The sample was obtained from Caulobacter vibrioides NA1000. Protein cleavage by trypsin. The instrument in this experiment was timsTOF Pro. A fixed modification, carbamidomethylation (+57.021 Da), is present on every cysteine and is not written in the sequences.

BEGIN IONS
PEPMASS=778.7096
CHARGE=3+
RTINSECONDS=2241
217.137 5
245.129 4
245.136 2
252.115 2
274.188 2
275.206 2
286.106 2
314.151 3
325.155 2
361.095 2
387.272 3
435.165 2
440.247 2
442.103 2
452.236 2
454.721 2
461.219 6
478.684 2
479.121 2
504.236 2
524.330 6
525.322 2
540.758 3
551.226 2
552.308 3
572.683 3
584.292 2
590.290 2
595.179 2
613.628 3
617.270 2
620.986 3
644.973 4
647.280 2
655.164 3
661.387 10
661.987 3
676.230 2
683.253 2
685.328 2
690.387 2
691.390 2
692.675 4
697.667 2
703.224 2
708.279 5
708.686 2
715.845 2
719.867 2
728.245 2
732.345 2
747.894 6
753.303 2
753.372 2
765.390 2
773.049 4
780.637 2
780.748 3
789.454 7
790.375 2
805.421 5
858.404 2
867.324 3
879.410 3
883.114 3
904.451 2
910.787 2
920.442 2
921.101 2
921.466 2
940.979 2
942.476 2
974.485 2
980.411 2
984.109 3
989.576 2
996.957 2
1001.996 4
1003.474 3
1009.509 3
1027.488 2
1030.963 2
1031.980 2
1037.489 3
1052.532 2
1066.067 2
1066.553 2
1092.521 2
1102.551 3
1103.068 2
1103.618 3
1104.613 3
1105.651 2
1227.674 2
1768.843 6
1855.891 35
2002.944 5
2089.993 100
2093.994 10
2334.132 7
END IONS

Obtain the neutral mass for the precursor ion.
2333.107 Da, from (m/z − 1.00728) × 3.

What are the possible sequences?
1) MISFSCNDYLNLSQHHLVR (0.99)

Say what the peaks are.
2089.993 y17 | 1855.891 y15 | 661.387 y5 | 789.454 y6 | 461.219 b4-H2O | 524.330 y4 | 747.894 y12^2+ | 1768.843 y14 | 2002.944 y16 | 217.137 a2 | 708.279 b6-H2O | 245.129 b2 | 1001.996 y16^2+ | 1104.613 y9 iso1 | 1103.618 y9 | 314.151 b3-H2O | 387.272 y3 | 552.308 y9^2+ | 690.387 y11^2+ | 989.576 y8 | 1030.963 b17^2+ | 274.188 y2

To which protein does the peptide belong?
Putative 8-amino-7-oxononanoate synthase (bioF, B8GVE2), residues 42 to 60.

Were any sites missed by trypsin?
The peptide contains none.

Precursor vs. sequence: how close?
The error is +1.1 ppm, given a calculated m/z of 778.7088.